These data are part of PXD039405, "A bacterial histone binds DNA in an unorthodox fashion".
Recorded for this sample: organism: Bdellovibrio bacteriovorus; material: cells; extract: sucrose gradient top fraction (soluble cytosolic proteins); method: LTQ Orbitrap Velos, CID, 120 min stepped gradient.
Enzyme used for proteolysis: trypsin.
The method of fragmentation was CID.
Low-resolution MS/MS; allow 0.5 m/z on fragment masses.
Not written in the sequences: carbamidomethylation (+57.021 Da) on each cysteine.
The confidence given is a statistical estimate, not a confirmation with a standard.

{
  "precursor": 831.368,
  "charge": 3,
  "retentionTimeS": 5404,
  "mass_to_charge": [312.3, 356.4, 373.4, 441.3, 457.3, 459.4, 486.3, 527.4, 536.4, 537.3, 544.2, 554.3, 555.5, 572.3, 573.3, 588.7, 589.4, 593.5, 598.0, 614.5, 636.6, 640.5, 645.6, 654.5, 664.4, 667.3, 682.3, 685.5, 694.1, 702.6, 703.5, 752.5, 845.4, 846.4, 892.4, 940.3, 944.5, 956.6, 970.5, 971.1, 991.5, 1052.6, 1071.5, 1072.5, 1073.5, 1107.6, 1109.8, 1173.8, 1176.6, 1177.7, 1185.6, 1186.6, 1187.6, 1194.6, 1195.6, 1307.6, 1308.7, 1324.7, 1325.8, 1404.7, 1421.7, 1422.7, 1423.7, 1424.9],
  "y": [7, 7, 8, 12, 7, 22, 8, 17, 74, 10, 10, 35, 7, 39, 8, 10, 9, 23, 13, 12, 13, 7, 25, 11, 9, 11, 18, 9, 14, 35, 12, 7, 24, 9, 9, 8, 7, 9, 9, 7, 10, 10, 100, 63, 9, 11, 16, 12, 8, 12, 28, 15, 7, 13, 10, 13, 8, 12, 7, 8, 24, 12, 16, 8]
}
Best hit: KEDIQTDNYSLNPEYEYDQK - fairly high, 90%
PTMs: none | Calculated monoisotopic mass: 2491.1027 Da | Intensity explained: 62% | Bonds covered: 11 of 19 | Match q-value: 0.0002 | Order taken from the database: K1-I4, T6-N8, P13-E14, Y17-D18, Q19-K20
Matched peaks: b4+ = 486.3, y8++ = 536.4, b9++ = 554.3, y9++ = 593.5, b10++ = 598.0, b5+ = 614.5, b11++ = 654.5, y5-H2O+ = 664.4, y5+ = 682.3, b12-H2O++ = 702.6, y6+ = 845.4, y6+ 13C = 846.4, y15++ = 940.3, b8+ = 944.5, b16++ = 970.5, y8+ = 1071.5, y8+ 13C = 1072.5, b9+ = 1107.6, b18++ = 1109.8, b19++ or y19-H2O++ = 1173.8, b10-H2O+ = 1176.6, y9+ = 1185.6, y9+ 13C = 1186.6, b10+ = 1194.6, b10+ 13C = 1195.6, b11+ = 1307.6, b11+ 13C = 1308.7, b12-NH3+ = 1404.7, b12+ = 1421.7, b12+ 13C = 1422.7